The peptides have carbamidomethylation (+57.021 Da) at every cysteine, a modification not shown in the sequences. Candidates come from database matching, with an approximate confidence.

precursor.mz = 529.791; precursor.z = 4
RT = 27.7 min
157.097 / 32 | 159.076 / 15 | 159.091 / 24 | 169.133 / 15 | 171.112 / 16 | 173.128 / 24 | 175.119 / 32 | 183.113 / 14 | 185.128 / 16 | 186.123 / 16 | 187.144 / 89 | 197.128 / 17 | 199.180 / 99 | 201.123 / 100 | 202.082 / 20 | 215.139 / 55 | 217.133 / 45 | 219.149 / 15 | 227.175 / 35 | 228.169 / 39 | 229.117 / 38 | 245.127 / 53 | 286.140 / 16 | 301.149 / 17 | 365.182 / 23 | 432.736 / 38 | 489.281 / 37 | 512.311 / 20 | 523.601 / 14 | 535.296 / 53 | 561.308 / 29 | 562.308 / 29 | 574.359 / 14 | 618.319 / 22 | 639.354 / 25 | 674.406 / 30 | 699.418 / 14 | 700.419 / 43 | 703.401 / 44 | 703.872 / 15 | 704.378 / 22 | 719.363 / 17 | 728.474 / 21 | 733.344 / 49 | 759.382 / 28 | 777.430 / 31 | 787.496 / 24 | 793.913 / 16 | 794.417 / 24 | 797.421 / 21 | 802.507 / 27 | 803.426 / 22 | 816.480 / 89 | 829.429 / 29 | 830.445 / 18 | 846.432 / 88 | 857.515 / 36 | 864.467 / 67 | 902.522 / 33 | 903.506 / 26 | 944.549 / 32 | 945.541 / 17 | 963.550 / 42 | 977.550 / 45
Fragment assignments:
a2: 199.180
y9: 864.467
y5: 535.296
y10: 977.550
y9(2+): 432.736
y10(2+): 489.281
b2: 227.175
y8: 777.430
y13(2+): 639.354
y16-NH3(2+): 794.417
y14(2+) 13C: 704.378
int SGG: 202.082
b5: 512.311
int SNV: 301.149
int GVE: 286.140
y16-H2O(2+): 793.913
y14(2+): 703.872
Likeliest peptide: IIGVEPTESNVLSGGKPGPHK
Confidence in the match: highly likely
Share of listed intensity explained: 27%; Backbone bonds with an ion: 8 of 20; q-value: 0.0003; Measured neutral mass: 2115.135 Da

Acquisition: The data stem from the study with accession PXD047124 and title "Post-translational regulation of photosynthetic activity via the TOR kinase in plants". Sample: Nicotiana benthamiana. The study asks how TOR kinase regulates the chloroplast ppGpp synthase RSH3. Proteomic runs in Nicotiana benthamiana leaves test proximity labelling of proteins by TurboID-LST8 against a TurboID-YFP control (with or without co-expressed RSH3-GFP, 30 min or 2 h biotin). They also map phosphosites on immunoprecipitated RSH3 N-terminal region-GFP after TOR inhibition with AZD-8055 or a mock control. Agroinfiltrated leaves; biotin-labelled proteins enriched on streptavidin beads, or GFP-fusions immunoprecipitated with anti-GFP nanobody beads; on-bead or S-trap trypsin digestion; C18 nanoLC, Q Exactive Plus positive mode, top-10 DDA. Sample details: material: leaf; treatment: biotin labelling; time: 2 h; extract: streptavidin enrichment of biotinylated proteins. Digest: trypsin. For these spectra the fragmentation method was HCD.